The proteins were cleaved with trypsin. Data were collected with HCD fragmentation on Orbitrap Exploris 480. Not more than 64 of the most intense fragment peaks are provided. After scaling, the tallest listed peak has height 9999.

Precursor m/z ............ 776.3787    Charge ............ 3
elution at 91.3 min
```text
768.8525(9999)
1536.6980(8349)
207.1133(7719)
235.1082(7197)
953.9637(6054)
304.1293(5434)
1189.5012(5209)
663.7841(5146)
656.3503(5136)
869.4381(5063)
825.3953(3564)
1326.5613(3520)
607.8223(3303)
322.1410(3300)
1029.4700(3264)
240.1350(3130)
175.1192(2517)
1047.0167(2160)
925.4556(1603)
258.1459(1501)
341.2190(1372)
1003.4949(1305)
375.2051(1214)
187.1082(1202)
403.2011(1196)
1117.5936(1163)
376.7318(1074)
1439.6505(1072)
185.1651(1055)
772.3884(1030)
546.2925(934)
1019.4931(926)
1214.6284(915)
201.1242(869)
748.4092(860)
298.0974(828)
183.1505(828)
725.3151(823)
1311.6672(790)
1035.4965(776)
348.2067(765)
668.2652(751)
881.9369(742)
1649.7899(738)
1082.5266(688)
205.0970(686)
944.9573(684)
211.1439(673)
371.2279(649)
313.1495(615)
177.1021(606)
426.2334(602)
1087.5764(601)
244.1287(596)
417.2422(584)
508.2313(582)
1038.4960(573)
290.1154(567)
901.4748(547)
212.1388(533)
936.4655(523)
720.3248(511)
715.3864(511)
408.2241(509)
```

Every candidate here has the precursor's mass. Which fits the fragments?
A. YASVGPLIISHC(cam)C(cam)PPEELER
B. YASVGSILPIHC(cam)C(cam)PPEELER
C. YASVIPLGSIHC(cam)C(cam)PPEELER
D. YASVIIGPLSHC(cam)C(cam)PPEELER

B
Matches among the b and y ions: 16 for A, 23 for B, 17 for C and 15 for D.

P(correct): 0.99
Ion assignments: y12++ at 768.8525 | y12+ at 1536.6980 | a2+ at 207.1133 | b2+ at 235.1082 | y16++ at 953.9637 | b3-H2O+ at 304.1293 | y9+ at 1189.5012 | y10++ at 663.7841 | y7+ at 869.4381 | y13++ at 825.3953 | y10+ at 1326.5613 | b3+ at 322.1410 | y8+ at 1029.4700 | int ASV-H2O at 240.1350 | y1+ at 175.1192 | y18++ at 1047.0167 | y15++ at 925.4556 | int ASV at 258.1459 | y17++ at 1003.4949 | int SV at 187.1082 | b4-H2O+ at 403.2011 | y11+ at 1439.6505 | y6+ at 772.3884 | y4+ at 546.2925 | int SI at 201.1242 | int HC(cam) at 298.0974 | int LP-CO at 183.1505 | int PIH at 348.2067 | int PIHC(cam)C(cam) at 668.2652 | y14++ at 881.9369 | y13+ at 1649.7899 | y19++ at 1082.5266 | y16-H2O++ at 944.9573 | int LP at 211.1439 | int GSIL at 371.2279 | int SVG at 244.1287 | y3+ at 417.2422 | int PIHC(cam) at 508.2313 | y18-NH3++ at 1038.4960 | y11++ at 720.3248